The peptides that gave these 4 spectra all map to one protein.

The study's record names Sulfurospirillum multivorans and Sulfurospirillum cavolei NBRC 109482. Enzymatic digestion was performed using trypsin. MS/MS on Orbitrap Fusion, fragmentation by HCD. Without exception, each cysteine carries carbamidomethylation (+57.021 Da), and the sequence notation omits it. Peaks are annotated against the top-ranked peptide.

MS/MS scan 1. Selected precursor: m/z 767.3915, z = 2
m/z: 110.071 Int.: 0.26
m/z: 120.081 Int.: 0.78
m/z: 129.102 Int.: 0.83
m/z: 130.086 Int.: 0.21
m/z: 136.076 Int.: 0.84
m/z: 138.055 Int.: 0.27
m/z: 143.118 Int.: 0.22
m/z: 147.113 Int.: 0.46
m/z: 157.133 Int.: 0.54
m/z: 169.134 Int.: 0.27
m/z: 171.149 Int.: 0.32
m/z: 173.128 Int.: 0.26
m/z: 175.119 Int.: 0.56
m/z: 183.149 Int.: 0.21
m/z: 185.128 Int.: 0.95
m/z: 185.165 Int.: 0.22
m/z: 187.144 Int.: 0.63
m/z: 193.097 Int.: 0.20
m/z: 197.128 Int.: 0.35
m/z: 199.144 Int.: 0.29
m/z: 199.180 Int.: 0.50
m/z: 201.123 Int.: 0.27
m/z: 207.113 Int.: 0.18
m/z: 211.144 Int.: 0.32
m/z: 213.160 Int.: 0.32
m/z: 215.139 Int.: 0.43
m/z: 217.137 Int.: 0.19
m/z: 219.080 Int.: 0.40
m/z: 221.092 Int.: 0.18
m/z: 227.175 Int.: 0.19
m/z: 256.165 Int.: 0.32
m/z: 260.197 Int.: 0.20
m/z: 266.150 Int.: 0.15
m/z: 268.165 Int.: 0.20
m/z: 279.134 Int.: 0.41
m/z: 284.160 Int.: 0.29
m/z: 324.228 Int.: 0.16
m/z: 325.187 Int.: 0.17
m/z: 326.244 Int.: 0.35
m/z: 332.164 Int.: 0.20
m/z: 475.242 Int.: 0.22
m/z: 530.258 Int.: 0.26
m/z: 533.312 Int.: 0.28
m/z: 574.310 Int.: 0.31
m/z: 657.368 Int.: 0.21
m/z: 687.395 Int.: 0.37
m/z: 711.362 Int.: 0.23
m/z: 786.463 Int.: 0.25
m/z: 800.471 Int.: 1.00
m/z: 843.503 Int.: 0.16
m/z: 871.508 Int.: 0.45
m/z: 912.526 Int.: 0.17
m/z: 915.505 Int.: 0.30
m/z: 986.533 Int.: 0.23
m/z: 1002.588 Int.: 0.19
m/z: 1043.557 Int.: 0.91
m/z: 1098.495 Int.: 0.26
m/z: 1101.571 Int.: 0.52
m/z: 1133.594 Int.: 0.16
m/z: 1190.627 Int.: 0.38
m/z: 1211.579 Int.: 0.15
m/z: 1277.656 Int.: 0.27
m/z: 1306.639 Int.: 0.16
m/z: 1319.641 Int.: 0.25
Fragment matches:
ion	m/z
y1	175.119
a2	187.144
b2-H2O	197.128
b2	215.139
b3-H2O	284.160
y3	475.242
y4	574.310
y5	687.395
y6	786.463
y7	915.505
y9	1101.571
y11	1319.641
Top candidate: LTSMGEEVIVWNR, 99%
Looks chimeric with: IAASFGDAPAVCIIK, charge 2, m/z 766.91; its peaks: y1 147.113, b2 185.128, b3 256.165, y2 260.197, y4 533.312, y7 800.471, y8 871.508, y9 986.533, y10 1043.557, y11 1190.627, y12 1277.656

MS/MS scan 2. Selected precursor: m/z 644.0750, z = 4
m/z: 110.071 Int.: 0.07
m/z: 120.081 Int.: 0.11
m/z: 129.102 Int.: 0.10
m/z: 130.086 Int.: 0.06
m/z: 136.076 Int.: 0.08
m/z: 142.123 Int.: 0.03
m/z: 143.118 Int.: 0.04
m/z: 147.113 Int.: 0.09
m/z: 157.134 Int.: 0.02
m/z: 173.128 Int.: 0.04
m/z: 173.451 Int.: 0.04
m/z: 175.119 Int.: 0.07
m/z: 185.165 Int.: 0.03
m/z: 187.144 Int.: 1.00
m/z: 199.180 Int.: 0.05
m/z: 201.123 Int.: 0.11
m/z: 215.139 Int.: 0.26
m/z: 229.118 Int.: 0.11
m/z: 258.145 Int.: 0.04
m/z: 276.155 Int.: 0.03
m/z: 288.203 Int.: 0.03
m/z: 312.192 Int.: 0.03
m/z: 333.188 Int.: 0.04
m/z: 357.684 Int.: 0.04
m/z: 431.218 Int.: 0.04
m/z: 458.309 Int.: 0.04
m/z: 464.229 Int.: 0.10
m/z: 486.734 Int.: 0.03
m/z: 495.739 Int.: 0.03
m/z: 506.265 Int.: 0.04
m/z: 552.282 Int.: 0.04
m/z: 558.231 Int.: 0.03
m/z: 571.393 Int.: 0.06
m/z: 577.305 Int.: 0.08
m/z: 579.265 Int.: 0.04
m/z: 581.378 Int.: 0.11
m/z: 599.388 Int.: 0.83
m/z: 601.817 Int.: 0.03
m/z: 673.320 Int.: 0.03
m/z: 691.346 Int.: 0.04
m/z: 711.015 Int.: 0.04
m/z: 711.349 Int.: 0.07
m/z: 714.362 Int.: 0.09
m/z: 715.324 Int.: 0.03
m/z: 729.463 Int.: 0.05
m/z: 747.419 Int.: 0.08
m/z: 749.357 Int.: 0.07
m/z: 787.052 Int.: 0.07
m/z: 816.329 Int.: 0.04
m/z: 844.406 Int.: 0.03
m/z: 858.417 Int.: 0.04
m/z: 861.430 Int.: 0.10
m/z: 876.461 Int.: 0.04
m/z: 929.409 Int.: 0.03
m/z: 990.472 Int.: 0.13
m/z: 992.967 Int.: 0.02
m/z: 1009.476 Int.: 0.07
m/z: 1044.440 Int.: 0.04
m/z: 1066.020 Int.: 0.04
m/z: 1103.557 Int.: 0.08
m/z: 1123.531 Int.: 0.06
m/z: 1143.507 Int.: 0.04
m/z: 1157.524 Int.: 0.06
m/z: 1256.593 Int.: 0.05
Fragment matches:
ion	m/z
imm. H	110.071
imm. F	120.081
y1-H2O	129.102
y1-NH3	130.086
y1	147.113
int. LS-CO	173.128
a2	187.144
int. LS	201.123
b2	215.139
int. ID	229.118
y2-H2O	258.145
y2	276.155
y6^2	357.684
y7^2	431.218
y8-H2O^2	486.734
y8^2	495.739
y4	506.265
y9^2	552.282
y5	577.305
y10^2	601.817
y17^3	673.320
y18^3	711.015
y18^3 iso1	711.349
y6	714.362
y19^3	749.357
y20^3	787.052
y7-NH3	844.406
y14^2	858.417
y7	861.430
y8	990.472
y17^2	1009.476
y18^2	1066.020
y9	1103.557
y19^2	1123.531
Top candidate: TIIDLSTNHFNDVIEFHAMVEK, 99%

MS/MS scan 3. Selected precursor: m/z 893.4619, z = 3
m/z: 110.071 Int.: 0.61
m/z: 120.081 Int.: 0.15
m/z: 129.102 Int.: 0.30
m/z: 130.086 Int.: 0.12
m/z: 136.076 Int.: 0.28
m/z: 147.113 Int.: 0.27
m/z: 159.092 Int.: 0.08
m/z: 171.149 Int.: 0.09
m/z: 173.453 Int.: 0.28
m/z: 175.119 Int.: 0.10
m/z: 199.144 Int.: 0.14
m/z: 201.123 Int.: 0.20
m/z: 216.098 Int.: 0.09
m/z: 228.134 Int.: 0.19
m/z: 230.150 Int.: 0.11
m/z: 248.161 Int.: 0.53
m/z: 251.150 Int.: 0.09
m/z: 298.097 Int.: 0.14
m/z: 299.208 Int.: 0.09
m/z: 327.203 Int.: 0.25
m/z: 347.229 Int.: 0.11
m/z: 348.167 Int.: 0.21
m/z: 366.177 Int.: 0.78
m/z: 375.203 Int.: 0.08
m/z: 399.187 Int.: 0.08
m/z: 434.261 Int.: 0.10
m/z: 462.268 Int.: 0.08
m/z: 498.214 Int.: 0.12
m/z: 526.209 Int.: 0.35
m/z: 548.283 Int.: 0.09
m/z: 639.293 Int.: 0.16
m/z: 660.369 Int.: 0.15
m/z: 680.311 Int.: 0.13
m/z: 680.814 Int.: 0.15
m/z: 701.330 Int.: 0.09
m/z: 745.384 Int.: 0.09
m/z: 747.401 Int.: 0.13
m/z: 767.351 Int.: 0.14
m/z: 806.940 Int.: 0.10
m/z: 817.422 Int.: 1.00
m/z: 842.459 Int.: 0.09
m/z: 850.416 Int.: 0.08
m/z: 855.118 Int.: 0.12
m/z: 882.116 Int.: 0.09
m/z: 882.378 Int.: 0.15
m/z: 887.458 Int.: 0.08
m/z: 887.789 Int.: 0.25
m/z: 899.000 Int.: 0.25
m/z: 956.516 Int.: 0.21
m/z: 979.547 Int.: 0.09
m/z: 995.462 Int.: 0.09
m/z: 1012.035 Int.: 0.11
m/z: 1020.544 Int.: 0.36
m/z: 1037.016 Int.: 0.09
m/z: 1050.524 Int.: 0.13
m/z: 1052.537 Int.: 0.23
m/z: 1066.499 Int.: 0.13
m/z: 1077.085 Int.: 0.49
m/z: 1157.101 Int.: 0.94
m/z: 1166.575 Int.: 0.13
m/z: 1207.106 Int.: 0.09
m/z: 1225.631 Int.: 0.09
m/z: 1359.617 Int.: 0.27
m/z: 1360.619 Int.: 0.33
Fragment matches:
ion	m/z
imm. H	110.071
y1-H2O	129.102
y1-NH3	130.086
imm. Y	136.076
y1	147.113
a2	201.123
int. LN	228.134
y2-H2O	230.150
y2	248.161
int. LH	251.150
int. HC	298.097
y3	347.229
b3-H2O	348.167
b3	366.177
y4	434.261
a4	498.214
b4	526.209
b5	639.293
b6	767.351
y14^2	806.940
y21^3	817.422
y15^2	842.459
b14^2	850.416
y22^3	855.118
b7	882.378
parent-H2O^3	887.458
parent-NH3^3	887.789
y16^2	899.000
y17^2	956.516
y9	979.547
b8	995.462
y18-NH3^2	1012.035
y18^2	1020.544
b17^2	1037.016
b9	1066.499
y19^2	1077.085
y20^2	1157.101
b20^2	1166.575
b21-H2O^2	1207.106
y21^2	1225.631
Top candidate: DLHCLQDLAYSLNRPLYTASVTK, 99%

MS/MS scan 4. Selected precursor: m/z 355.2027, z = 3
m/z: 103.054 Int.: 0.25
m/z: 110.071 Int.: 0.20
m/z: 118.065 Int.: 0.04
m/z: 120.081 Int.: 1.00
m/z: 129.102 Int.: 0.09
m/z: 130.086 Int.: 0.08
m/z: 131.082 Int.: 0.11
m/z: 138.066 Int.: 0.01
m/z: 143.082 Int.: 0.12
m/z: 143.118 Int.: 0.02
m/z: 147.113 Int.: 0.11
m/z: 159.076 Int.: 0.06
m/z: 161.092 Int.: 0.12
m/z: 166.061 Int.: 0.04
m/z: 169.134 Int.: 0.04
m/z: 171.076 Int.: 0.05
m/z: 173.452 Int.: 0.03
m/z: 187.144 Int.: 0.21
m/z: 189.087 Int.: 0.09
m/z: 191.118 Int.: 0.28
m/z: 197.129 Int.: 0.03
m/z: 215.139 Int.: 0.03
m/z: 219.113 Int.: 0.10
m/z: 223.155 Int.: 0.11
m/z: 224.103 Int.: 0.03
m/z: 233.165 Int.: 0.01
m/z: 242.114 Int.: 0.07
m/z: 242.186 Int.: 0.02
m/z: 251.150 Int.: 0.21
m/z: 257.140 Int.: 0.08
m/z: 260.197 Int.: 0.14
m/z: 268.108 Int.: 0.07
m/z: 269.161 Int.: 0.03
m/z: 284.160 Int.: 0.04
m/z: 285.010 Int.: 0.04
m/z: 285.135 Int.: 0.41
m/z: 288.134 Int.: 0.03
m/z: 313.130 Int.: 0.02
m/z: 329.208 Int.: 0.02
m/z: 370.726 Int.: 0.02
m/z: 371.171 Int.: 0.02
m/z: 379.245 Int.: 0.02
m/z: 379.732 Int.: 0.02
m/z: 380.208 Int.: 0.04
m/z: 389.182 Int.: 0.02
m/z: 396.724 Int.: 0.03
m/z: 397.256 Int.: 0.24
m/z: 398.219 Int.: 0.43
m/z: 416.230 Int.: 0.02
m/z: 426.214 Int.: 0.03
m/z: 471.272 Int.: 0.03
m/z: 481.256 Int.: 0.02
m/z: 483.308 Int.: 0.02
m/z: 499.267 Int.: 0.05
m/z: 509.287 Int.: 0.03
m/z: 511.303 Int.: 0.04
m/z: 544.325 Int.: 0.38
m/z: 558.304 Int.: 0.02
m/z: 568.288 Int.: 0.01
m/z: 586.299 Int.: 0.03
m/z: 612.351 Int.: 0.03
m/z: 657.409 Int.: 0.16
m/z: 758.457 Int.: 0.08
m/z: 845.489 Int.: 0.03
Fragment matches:
ion	m/z
imm. H	110.071
imm. F	120.081
y1-H2O	129.102
y1-NH3	130.086
int. AS-CO	131.082
y1	147.113
int. AS	159.076
int. ST-CO	161.092
int. ST-H2O	171.076
int. TI-CO	187.144
int. ST	189.087
a2	191.118
int. TI-H2O	197.129
int. TI	215.139
b2	219.113
int. HL-CO	223.155
y2-H2O	242.186
int. HL	251.150
int. FH-CO	257.140
y2	260.197
int. FH	285.135
b3-H2O	288.134
y5^2	329.208
y6-H2O^2	370.726
y3-H2O	379.245
y6^2	379.732
b4-H2O	389.182
y3	397.256
int. IFH	398.219
int. TIFH	499.267
int. IFHL	511.303
y4	544.325
y5	657.409
y6	758.457
y7	845.489
Top candidate: FASTIFHLK, 99%

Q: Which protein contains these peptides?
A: Oxidoreductase (SMUL_0968, A0AA86DZ10, Sulfurospirillum multivorans).

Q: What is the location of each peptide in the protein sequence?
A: LTSMGEEVIVWNR (19-31), TIIDLSTNHFNDVIEFHAMVEK (86-107), FASTIFHLK (150-158), DLHCLQDLAYSLNRPLYTASVTK (236-258).

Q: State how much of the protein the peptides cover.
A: Residue count: 67 covered of 283 total (24%).